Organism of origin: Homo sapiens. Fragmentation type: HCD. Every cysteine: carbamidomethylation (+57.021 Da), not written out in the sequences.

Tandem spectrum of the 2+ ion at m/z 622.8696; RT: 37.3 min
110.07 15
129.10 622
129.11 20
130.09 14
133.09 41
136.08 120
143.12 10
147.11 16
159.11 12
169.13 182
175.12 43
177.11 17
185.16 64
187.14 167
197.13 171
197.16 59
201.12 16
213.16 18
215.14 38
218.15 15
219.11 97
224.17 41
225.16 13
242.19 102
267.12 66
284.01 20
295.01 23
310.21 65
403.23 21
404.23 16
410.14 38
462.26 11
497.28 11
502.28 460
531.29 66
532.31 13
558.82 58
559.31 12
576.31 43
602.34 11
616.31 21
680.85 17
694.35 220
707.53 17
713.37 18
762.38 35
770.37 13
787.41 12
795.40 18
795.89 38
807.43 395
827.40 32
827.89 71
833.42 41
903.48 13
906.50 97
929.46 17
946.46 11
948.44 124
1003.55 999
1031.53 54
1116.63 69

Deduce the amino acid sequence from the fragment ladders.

The neutral mass of the precursor (m/z 622.8696, 2+) is 1243.725 Da.

y series, reading in from the C-terminus, initial value water plus a proton (19.018):
y1 175.12: +156.10 = R
y3 403.23: +228.11 = perhaps D + L/I, or E + V, or M + P (order unknown)
y4 531.29: +128.06 = Q
y5 694.35: +163.06 = Y
y6 807.43: +113.08 = L/I
y7 906.50: +99.07 = V
y8 1003.55: +97.05 = P
y9 1116.63: +113.08 = L/I
From the final y ion to the full peptide (MH+): 128.10 = K

That gives KLPVLYQ[228.11]R; these steps do not settle the rest. L = Leu or Ile.

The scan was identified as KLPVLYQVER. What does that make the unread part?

VE weighs 228.111, for the gap of 228.11.
The peptide's calculated mass is 1243.729 Da.

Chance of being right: 0.99
What each peak is:
| m/z | ion |
|---|---|
| 129.11 | R immonium |
| 136.08 | Y immonium |
| 169.13 | internal PV-CO |
| 175.12 | y1 |
| 185.16 | internal VL-CO |
| 197.13 | internal PV |
| 213.16 | internal VL |
| 224.17 | b2-H2O |
| 225.16 | b2-NH3 |
| 242.19 | b2 |
| 310.21 | internal LPV |
| 403.23 | y3 |
| 502.28 | y8(2+) |
| 531.29 | y4 |
| 558.82 | y9(2+) |
| 694.35 | y5 |
| 807.43 | y6 |
| 906.50 | y7 |
| 1003.55 | y8 |
| 1116.63 | y9 |